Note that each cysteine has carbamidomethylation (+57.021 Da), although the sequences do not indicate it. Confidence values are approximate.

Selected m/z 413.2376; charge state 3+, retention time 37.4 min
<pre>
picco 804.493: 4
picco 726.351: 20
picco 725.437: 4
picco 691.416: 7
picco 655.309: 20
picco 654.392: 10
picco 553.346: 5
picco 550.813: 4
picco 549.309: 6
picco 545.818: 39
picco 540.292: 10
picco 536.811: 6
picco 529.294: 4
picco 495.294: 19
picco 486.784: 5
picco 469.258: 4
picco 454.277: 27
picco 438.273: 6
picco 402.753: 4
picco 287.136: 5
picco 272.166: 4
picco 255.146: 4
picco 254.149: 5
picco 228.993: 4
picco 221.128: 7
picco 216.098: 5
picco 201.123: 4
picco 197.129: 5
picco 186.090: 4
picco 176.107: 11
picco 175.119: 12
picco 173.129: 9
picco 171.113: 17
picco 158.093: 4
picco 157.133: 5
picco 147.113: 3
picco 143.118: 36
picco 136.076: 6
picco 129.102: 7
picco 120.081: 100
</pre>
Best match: FTNALK(me)MLK(me)GS
Probability: 0.90
PTMs: methylation on K6 and methylation on K9
Formula: C56H96N14O15S
Precursor error: +0.8 ppm
Precursor neutral mass: 1236.691 Da
Stretches of unproven order: M7-S11
Annotated peaks: 549.309 (y5); 691.416 (y6 +K(me)); 804.493 (y7 +L); 402.753 (y7^2); 438.273 (y8^2 +A); 495.294 (y9^2 +N); 545.818 (y10^2 +T); 201.123 (y4-NH3^2); 486.784 (y9-NH3^2); 536.811 (y10-H2O^2); 221.128 (a2); 216.098 (TN internal); 287.136 (TNA internal); 120.081 (F immonium)

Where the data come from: The sample: organism: Metallosphaera javensis and Candidatus Micrarchaeota ARM-1; material: whole cells; treatment: co-culture with symbiont ARM-1. The protein sample was treated with trypsin for digestion. For these measurements the instrument was Orbitrap Exploris 480 and fragmentation was done by HCD.